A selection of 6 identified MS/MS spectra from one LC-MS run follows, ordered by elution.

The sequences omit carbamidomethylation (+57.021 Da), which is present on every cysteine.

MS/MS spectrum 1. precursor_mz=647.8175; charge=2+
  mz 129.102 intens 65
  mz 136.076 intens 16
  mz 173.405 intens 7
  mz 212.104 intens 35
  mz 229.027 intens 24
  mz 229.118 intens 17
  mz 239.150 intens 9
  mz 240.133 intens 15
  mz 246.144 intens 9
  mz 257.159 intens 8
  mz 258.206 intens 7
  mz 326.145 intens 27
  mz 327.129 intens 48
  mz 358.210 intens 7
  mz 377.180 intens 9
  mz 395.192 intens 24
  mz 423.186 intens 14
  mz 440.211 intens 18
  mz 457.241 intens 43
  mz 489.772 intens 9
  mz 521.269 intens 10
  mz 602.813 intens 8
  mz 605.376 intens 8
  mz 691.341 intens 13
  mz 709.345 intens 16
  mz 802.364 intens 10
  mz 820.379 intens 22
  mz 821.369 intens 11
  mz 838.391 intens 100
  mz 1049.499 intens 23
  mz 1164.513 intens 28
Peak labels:
- y2 +NL, 246.144
- y4 +PN, 457.241
- b2 +KQ, 257.159
- b3 +T, 358.210
- b4 +Y, 521.269
- b6 +ST, 709.345
- b7 +E, 838.391
- b9 +PN, 1049.499
- y2-NH3, 229.118
- y4-NH3, 440.211
- b2-H2O, 239.150
- b2-NH3, 240.133
- b6-H2O, 691.341
- b7-H2O, 820.379
- b7-NH3, 821.369
- internal PN, 212.104
- internal PNN, 326.145
- imm Y, 136.076
Top candidate: KQTYSTEPNNL [secure]

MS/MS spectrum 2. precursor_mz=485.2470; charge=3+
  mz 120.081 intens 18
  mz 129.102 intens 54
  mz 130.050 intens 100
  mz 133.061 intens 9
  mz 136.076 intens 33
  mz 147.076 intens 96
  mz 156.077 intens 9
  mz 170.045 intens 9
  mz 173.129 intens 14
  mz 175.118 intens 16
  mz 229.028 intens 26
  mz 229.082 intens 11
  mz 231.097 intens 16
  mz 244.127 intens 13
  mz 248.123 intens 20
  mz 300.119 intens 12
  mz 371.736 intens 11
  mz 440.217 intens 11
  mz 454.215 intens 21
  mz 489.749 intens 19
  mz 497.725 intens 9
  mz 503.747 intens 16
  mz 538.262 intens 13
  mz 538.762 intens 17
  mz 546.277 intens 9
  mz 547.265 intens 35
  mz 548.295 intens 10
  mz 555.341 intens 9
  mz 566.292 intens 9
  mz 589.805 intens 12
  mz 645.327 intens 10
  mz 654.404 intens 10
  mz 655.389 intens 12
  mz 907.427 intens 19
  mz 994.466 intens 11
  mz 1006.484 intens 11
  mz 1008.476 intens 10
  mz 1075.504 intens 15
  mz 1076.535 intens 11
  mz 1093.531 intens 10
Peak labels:
- y1 +Q, 147.076
- y2 +T, 248.123
- b7, 907.427
- b7(2+), 454.215
- b8 +V, 1006.484
- b8(2+), 503.747
- b9 +S, 1093.531
- b9(2+), 547.265
- y1-NH3, 130.050
- y2-NH3, 231.097
- b9-H2O, 1075.504
- b9-H2O(2+), 538.262
- b9-NH3(2+), 538.762
- b11-H2O(2+), 645.327
- imm Y, 136.076
Top candidate: KNRESYEVSLTQ [probable]

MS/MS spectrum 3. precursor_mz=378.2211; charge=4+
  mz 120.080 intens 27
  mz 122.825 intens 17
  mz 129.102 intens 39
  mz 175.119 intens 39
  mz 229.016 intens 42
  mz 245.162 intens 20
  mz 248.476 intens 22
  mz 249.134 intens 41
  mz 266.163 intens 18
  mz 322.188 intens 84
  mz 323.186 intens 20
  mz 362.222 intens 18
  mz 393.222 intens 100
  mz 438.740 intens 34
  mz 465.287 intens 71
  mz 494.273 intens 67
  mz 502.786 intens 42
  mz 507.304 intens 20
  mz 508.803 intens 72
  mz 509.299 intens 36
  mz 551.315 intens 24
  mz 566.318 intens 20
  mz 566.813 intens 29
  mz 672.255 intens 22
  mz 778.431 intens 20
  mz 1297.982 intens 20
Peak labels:
- y1 +R, 175.119
- y2 +F, 322.188
- y3 +A, 393.222
- y8(2+), 465.287
- y9(2+) +S, 508.803
- y10(2+) +D, 566.318
- b2 +KH, 266.163
- b4 +LD, 494.273
- b9(2+), 502.786
- b2-NH3, 249.134
- b3-NH3, 362.222
- imm F, 120.080
Top candidate: KHLDSPRLGLAFR [secure]

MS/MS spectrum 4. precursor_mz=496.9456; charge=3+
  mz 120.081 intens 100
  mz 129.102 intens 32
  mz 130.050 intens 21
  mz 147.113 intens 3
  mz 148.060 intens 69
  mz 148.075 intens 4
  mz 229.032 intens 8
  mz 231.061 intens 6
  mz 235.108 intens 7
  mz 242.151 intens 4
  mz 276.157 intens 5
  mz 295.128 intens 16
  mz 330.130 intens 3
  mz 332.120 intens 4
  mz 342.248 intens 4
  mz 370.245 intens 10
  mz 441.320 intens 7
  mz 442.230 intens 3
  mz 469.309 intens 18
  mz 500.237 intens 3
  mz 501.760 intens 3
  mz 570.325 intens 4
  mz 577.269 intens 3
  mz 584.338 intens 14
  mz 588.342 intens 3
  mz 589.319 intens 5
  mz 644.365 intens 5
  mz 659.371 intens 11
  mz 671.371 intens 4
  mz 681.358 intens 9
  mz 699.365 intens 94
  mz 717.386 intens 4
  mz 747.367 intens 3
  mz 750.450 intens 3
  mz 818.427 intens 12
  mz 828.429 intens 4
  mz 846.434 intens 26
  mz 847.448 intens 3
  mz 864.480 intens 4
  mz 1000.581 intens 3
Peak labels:
- y1 +E, 148.060
- y2 +K, 276.157
- y5 +EAL, 589.319
- y6 +Q, 717.386
- b6, 588.342
- b7 +A, 659.371
- y1-H2O, 130.050
- y6-H2O, 699.365
- b6-H2O, 570.325
- internal ALQE, 442.230
Top candidate: KISGTTALQEALKE [probable]

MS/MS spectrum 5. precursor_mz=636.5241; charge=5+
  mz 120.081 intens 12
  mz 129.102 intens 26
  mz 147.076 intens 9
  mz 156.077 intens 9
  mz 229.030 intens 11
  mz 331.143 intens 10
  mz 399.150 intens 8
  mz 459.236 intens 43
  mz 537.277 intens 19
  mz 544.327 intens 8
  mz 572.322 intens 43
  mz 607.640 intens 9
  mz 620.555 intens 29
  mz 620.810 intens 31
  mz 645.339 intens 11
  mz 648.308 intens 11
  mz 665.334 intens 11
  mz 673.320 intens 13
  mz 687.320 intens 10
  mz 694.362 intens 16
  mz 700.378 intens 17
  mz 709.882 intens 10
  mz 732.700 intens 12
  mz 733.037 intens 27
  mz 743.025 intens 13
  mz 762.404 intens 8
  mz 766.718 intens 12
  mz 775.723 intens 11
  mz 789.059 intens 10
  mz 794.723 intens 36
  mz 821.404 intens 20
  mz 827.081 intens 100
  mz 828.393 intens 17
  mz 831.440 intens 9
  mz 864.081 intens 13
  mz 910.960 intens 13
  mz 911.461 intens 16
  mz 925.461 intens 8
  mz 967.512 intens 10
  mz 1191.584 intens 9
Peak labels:
- y11(2+), 709.882
- y14(2+) +CLE, 910.960
- y14(3+), 607.640
- y15(2+) +L, 967.512
- y15(3+), 645.339
- y16(3+) +F, 694.362
- y17(3+) +D, 732.700
- y18(3+) +E, 775.723
- y19(2+) +G, 1191.584
- y19(3+), 794.723
- y20(3+) +P, 827.081
- b4, 459.236
- b5 +I, 572.322
- b6 +Q, 700.378
- a5, 544.327
- internal CGI, 331.143
- internal PGED, 399.150
- imm F, 120.081
- y17(3+)+i, 733.037
- y14(2+)+i, 911.461
Top candidate: KCGIIQPGEDFLCLEGKEFNRRIRNE [probable]

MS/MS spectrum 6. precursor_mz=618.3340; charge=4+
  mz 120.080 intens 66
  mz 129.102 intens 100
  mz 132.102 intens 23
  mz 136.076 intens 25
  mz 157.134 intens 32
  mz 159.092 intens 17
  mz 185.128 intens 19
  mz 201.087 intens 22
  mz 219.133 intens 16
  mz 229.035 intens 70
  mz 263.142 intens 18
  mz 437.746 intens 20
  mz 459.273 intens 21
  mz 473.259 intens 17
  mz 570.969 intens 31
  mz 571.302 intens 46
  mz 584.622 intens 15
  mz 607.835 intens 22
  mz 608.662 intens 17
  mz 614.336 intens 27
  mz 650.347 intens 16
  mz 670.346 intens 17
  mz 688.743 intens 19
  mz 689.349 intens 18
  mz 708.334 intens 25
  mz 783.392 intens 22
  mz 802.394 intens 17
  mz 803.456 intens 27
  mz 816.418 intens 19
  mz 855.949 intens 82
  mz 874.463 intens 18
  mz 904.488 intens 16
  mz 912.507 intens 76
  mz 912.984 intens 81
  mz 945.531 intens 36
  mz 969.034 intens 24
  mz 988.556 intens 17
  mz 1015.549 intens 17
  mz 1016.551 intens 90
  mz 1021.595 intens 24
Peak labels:
- y1 +L, 132.102
- y2 +M, 263.142
- b11(2+), 607.835
- b16(2+), 855.949
- b16(3+), 570.969
- b17(3+) +L, 608.662
- b18(2+) +L, 969.034
- imm Y, 136.076
- b16(3+)+i, 571.302
Top candidate: KIRGQEKGPGYPQAEALLAEAML [probable]

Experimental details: Organism: Homo sapiens. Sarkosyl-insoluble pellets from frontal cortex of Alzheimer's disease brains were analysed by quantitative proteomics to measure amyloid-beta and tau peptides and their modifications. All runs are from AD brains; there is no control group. Recorded for this sample: material: frontal cortex; clinical group: Alzheimer's disease. Proteolytic enzyme: Lys-N. Fragmentation by HCD; spectra measured on Orbitrap Eclipse.